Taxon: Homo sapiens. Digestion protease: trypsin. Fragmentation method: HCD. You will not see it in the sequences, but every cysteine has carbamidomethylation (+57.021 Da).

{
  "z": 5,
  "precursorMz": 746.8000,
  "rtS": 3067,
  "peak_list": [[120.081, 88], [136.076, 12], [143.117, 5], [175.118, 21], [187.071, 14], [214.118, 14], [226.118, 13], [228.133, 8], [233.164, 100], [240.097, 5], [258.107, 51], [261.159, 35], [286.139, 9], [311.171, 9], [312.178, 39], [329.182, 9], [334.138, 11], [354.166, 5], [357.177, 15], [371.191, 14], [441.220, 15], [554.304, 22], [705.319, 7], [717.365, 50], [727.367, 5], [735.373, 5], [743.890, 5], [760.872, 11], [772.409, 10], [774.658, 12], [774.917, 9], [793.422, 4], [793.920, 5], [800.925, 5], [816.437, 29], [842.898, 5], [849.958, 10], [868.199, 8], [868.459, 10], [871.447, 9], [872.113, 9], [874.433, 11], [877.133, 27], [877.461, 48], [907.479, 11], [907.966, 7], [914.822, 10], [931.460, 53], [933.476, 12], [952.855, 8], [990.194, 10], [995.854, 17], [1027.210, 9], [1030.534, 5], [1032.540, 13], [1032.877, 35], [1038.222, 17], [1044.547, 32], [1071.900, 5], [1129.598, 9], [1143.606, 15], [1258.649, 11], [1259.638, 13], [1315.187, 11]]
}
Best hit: LFADAVQELLPQYKEREVVNKDVLDVYIEHR isolated at M+1 (90%)
Elemental formula: C169H266N44O51 | Backbone bonds with an ion: 16 of 30 | Protein match: DNA replication licensing factor MCM7 (MCM7, P33993) | Residues: 76-106 | Neutral mass: 3728.964 Da (M+1 peak)
Assignments:
233.16 a2
120.08 immonium F
931.46 y7
258.11 internal-QE
717.37 y5
877.46 y21+++ isotope
312.18 y2
261.16 b2
1044.55 y8
816.44 y6
877.13 y21+++
554.30 y4
175.12 y1
1038.22 y25+++
441.22 y3
357.18 internal-VQE
1143.61 y9
371.19 internal-QEL
187.07 internal-AD
214.12 internal-VN
226.12 internal-PQ
136.08 immonium Y
874.43 b8
1258.65 y10
334.14 internal-FAD
1315.19 y21++
914.82 y22+++
849.96 y14++
286.14 internal-DAV
228.13 internal-VQ
240.10 internal-QE-H2O
727.37 b7-H2O